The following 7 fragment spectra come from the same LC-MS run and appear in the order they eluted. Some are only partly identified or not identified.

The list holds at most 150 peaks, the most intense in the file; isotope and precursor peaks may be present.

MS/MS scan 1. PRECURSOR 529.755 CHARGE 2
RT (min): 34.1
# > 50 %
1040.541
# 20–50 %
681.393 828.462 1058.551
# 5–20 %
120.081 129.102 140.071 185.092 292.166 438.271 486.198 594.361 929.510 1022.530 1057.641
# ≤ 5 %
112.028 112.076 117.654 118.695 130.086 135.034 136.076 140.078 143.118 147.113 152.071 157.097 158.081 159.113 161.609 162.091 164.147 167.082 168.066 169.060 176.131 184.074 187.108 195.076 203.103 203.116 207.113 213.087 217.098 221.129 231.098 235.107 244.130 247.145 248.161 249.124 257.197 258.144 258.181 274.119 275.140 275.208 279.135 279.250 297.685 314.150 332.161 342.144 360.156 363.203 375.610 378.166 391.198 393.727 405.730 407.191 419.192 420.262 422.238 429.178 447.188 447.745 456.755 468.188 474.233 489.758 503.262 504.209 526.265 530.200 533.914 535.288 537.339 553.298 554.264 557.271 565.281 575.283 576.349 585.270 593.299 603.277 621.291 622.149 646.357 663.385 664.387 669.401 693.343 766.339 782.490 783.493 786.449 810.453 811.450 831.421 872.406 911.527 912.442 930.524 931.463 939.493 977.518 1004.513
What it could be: no reliable match
A peptide near this m/z would explain some peaks: ETFSGVYKK (2+, m/z 529.78): 147.113 = y1 | 231.098 = b2 | 275.208 = y2 | 378.166 = b3 | 438.271 = y3 | 537.339 = y4 | 594.361 = y5 | 621.291 = b6 | 681.393 = y6 | 828.462 = y7 | 912.442 = b8 | 929.510 = y8

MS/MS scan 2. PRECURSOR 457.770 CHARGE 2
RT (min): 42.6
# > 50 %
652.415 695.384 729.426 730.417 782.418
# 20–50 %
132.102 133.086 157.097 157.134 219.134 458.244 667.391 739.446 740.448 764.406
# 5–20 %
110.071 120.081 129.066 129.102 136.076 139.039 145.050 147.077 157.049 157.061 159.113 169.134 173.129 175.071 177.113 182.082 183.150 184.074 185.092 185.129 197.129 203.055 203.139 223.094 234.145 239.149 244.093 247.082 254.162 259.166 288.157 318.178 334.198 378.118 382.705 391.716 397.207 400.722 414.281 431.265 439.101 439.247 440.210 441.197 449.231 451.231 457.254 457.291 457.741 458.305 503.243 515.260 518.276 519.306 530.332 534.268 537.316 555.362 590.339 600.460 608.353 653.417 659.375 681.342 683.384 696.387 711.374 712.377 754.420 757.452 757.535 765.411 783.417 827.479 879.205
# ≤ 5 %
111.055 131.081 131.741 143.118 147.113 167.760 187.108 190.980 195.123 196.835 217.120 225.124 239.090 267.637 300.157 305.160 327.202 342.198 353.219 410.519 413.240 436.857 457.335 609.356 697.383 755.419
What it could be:
  AIAEVIGNK (95%)
Monoisotopic mass: 913.5233 Da; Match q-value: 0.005
Annotation: 129.102 = y1-H2O | 147.113 = y1 | 157.134 = a2 | 185.129 = b2 | 318.178 = y3 | 431.265 = y4 | 530.332 = y5 | 659.375 = y6 | 730.417 = y7

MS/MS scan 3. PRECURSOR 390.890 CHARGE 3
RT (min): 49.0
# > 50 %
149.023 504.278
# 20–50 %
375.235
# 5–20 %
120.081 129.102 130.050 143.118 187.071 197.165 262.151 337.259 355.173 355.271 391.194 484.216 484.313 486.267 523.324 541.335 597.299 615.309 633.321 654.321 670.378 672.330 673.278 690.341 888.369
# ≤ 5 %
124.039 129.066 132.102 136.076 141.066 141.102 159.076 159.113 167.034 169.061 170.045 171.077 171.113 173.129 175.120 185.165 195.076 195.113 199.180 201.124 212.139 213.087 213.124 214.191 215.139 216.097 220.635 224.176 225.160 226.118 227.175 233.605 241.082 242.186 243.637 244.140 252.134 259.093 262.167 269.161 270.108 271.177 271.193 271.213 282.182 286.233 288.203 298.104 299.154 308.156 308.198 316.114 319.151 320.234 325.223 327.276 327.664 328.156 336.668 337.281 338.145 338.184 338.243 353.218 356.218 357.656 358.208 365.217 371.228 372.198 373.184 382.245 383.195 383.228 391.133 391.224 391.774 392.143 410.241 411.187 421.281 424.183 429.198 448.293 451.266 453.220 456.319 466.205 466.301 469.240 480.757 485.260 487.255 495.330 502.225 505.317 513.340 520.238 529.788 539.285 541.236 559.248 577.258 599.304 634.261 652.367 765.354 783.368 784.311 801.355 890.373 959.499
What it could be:
  KLEKGEAPWL (80%)
  anything else (20%)
Annotation: 132.102 = y1 | 214.191 = a2 | 224.176 = b2-H2O | 225.160 = b2-NH3 | 242.186 = b2 | 353.218 = b3-H2O | 371.228 = b3 | 486.267 = y4 | 597.299 = y5-H2O | 615.309 = y5 | 654.321 = y6-H2O | 672.330 = y6
Probable co-eluting peptide: KLLEGEESRL (3+, m/z 391.89): 288.203 = y2 | 355.271 = b3 | 375.235 = y3 | 484.313 = b4 | 690.341 = y6

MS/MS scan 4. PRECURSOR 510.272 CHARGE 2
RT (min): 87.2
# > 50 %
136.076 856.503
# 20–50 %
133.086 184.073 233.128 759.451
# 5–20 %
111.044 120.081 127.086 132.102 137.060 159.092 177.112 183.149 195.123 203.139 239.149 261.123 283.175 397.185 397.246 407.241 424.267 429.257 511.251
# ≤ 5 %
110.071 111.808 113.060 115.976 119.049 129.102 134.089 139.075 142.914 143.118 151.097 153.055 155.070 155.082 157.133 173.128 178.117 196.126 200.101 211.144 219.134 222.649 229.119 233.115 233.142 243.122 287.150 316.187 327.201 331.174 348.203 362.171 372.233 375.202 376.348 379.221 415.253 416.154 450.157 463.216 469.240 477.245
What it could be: no reliable match

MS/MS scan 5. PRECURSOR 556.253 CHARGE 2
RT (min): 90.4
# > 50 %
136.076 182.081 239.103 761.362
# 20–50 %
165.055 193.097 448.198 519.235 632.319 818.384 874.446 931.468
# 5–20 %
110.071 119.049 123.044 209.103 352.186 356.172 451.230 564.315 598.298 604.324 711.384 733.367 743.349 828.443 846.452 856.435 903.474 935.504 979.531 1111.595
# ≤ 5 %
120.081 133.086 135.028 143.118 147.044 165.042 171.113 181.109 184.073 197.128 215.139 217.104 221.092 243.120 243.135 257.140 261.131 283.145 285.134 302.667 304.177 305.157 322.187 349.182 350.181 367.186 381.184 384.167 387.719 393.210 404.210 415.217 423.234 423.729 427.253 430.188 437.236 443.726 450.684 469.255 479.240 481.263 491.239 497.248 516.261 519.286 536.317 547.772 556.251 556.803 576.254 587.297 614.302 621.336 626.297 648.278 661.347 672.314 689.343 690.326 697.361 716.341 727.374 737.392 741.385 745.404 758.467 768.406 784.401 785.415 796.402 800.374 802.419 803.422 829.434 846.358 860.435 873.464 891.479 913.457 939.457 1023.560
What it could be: no peptide assigned
A peptide near this m/z would explain some peaks: YFHALEIGY (2+, m/z 556.77): 182.081 = y1 | 239.103 = y2 | 352.186 = y3 | 448.198 = b3 | 519.235 = b4 | 632.319 = b5 | 761.362 = b6 | 874.446 = b7 | 931.468 = b8

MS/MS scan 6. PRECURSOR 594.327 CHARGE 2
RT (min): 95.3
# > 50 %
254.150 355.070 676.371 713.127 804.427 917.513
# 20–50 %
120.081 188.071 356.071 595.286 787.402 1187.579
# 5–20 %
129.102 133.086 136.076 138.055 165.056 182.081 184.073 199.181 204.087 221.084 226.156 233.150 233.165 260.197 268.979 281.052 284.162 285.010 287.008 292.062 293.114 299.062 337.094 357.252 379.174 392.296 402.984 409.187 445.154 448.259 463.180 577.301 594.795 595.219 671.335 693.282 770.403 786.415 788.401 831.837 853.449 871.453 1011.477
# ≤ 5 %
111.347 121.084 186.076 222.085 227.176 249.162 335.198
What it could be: unknown
A peptide near this m/z would explain some peaks: GTLLQVEGMLK (2+, m/z 594.84): 260.197 = y2 | 448.259 = y4 | 577.301 = y5 | 676.371 = y6 | 804.427 = y7 | 917.513 = y8

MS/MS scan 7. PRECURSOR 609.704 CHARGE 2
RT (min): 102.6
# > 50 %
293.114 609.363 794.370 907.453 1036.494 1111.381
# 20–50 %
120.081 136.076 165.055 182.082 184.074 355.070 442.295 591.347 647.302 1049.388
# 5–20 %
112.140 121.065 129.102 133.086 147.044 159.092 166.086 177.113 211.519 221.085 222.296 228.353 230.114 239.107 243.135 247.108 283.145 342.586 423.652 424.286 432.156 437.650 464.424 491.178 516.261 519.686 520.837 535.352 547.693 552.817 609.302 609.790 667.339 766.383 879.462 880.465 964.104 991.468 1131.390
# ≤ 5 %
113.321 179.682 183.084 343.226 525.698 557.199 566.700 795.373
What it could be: unassigned

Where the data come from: Species: Homo sapiens. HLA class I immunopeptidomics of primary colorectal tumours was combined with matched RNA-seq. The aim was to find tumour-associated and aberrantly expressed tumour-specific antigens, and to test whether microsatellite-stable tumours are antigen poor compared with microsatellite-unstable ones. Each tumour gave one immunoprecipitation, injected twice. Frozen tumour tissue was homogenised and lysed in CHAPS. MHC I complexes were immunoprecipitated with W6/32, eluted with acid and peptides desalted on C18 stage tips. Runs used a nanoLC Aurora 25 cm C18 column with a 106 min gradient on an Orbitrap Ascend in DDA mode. The experiment did not involve protease digestion of the sample. Recorded on Orbitrap Ascend.